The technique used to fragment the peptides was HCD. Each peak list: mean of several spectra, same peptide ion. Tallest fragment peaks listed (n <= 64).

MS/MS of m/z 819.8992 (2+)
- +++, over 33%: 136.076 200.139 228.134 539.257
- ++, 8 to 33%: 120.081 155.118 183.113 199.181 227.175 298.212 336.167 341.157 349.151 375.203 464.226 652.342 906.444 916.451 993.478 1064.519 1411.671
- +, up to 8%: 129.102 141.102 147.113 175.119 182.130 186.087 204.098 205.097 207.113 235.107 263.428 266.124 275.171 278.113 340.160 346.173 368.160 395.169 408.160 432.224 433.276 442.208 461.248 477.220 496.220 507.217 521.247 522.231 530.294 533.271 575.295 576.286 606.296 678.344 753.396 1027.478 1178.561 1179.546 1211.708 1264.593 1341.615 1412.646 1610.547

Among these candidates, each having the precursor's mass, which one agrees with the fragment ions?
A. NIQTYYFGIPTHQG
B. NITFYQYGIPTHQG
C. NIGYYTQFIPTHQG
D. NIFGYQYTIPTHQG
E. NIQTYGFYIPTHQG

D, namely NIFGYQYTIPTHQG. Totals of matched b and y ions: 7 for A, 7 for B, 8 for C, 12 for D and 7 for E.

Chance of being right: 99%
Peak annotations: 200.139: a2, 539.257: y5, 228.134: b2, 136.076: Imm-Y, 120.081: Imm-F, 341.157: y3, 349.151: internal-GYQ, 375.203: b3, 652.342: y6, 1411.671: y12, 464.226: internal-PTHQ, 916.451: y8, 336.167: internal-PTH, 1264.593: y11, 266.124: internal-HQ, 186.087: y2-H2O, 753.396: y7, 205.097: internal-FG, 522.231: y5-NH3, 1027.478: y9-NH3, 521.247: y5-H2O, 496.220: internal-FGYQ, 368.160: internal-FGY, 432.224: b4, 442.208: y4, 204.098: y2